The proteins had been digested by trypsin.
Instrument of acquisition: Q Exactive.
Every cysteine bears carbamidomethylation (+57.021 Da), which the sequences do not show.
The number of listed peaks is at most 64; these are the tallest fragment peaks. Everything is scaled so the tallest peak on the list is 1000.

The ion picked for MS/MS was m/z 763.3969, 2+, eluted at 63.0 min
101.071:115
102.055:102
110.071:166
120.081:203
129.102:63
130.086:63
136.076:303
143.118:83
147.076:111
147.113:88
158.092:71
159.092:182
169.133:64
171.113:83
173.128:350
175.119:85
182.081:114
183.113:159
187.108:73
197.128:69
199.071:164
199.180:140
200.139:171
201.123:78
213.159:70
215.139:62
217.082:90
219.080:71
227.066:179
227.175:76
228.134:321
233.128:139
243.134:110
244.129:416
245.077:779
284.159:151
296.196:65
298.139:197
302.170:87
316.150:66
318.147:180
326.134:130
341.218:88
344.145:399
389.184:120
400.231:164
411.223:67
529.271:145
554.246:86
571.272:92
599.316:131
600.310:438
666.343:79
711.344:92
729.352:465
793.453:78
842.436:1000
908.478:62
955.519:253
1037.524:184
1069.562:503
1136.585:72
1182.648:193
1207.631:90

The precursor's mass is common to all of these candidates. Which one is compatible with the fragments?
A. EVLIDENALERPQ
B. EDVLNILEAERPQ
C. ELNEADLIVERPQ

EDVLNILEAERPQ, listed as B. The b and y ion matches total 4 for A, 13 for B and 5 for C.

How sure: secure, 99%
Fragment assignments:
  101.071 immonium Q
  102.055 a1
  147.076 y1
  199.180 int IL-CO
  200.139 int LN-CO
  213.159 int VL
  215.139 int LE-CO
  217.082 a2
  227.066 b2-H2O
  227.175 int IL
  228.134 int LN
  243.134 int LE
  244.129 y2
  245.077 b2
  316.150 a3
  326.134 b3-H2O
  341.218 int LNI
  344.145 b3
  400.231 y3
  529.271 y4
  554.246 b5-NH3
  571.272 b5
  600.310 y5
  666.343 b6-H2O
  711.344 y6-H2O
  729.352 y6
  842.436 y7
  908.478 b8-H2O
  955.519 y8
  1069.562 y9
  1182.648 y10